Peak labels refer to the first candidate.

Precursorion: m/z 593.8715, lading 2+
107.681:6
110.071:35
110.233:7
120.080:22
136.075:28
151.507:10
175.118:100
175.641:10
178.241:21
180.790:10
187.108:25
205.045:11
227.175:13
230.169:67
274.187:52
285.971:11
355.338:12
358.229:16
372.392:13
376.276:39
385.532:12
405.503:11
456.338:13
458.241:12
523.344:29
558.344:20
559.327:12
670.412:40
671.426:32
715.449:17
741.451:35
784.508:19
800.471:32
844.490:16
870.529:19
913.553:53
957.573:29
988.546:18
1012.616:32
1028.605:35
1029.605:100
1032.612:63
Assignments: 175.12 [y1] | 274.19 [y2] | 671.43 [b4] | 800.47 [b5] | 913.55 [b6] | 1012.62 [b7] | 230.17 [tag ion]
Assignment: K[+229.1629]IEAEIVR [40%]
Observed mass: 1185.728 Da

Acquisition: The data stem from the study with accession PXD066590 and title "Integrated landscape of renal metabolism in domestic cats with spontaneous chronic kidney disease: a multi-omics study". This one is from Felis catus. Sample conditions: material: kidney medulla. Proteolysis was carried out with trypsin. Acquisition was done on Orbitrap Fusion Lumos.